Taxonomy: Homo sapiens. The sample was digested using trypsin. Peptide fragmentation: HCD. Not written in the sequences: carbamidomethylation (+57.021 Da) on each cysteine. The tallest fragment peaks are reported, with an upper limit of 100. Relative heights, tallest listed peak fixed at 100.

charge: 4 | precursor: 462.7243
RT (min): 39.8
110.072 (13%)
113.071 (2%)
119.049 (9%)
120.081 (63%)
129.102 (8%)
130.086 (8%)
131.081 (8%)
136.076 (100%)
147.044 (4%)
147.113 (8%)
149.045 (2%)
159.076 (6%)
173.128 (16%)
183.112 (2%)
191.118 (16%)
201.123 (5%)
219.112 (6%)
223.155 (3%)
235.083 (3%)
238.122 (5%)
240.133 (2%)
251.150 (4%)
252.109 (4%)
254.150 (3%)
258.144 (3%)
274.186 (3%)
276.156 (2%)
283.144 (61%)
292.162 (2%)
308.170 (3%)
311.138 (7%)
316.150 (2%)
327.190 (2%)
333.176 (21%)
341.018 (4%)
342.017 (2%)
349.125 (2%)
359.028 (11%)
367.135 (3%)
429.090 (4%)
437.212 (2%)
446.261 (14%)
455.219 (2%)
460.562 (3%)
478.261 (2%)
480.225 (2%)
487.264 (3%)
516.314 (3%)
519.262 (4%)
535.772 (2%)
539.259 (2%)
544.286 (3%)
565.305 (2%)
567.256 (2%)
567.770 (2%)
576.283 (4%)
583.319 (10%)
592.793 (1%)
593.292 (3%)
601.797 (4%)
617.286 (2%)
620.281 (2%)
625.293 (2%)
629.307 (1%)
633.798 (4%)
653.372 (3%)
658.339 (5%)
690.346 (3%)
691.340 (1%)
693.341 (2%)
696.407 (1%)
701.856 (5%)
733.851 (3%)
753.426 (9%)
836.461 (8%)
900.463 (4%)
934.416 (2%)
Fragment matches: 147.11 y1, 276.16 y2, 333.18 y3, 446.26 y4, 583.32 y5, 292.16 y5^2+, 696.41 y6, 753.43 y7, 900.46 y8, 519.26 y9^2+, 576.28 y10^2+, 633.80 y11^2+, 690.35 y12^2+, 460.56 y12^3+, 733.85 y13^2+, 311.14 b2, 129.10 y1-H2O, 130.09 y1-NH3, 258.14 y2-H2O, 316.15 y3-NH3, 565.31 y5-H2O, 836.46 y8-CH4SO, 487.26 y9-CH4SO^2+, 544.29 y10-CH4SO^2+, 567.77 y10-NH3^2+, 601.80 y11-CH4SO^2+, 658.34 y12-CH4SO^2+, 701.86 y13-CH4SO^2+, 283.14 a2, 131.08 AS-CO internal, 159.08 AS internal, 173.13 SL-CO internal, 183.11 SL-H2O internal, 191.12 FA-CO internal, 201.12 SL internal, 219.11 FA internal, 223.16 IH-CO internal, 251.15 IH internal, 252.11 NH internal, 308.17 GIH internal, 367.14 DNH internal, 437.21 HIGE internal, 110.07 H immonium, 120.08 F immonium, 136.08 Y immonium
First choice: YFASLDNHM(ox)GIHIGEK
Confidence: 0.99
Other possibilities: n/a
Modifications: oxidation on M9
Calculated mass: 1846.8672 Da
Intensity explained: 84%
Source protein: Zinc finger protein 562 (ZNF562, Q6V9R5)
Protein positions: 215-230
Species: Homo sapiens
Measured neutral mass: 1846.868 Da